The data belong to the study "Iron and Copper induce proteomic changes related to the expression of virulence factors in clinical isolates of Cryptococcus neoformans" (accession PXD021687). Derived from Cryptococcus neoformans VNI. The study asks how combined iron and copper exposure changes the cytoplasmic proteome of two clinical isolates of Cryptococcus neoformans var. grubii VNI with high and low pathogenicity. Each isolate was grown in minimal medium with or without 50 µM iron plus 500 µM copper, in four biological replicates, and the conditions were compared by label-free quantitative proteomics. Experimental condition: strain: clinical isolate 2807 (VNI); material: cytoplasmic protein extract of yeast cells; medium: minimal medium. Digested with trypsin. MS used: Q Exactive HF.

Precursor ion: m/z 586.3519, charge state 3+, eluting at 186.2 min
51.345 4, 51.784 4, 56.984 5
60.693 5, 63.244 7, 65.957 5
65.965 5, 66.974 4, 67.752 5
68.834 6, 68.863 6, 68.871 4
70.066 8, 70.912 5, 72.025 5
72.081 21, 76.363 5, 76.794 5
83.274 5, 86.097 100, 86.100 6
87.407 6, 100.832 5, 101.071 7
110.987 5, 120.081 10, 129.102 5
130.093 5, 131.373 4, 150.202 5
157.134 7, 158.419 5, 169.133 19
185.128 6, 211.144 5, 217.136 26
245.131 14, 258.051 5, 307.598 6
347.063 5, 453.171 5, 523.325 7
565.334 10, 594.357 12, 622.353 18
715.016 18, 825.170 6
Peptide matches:
  LMPLLAQAIAIGFTGLK (confidence 60%)
Observed mass: 1756.034 Da
Ions assigned: y5 565.334, y6 +G 622.353, b2 +LM 245.131, y1-18 129.102, a2 217.136, internal-LA-28 157.134, internal-LA 185.128, internal-PL 211.144, internal-PLLAQ 523.325, internal-PLLAQA 594.357, imm(P) 70.066, imm(L/I) 86.097, imm(Q) 101.071, imm(F) 120.081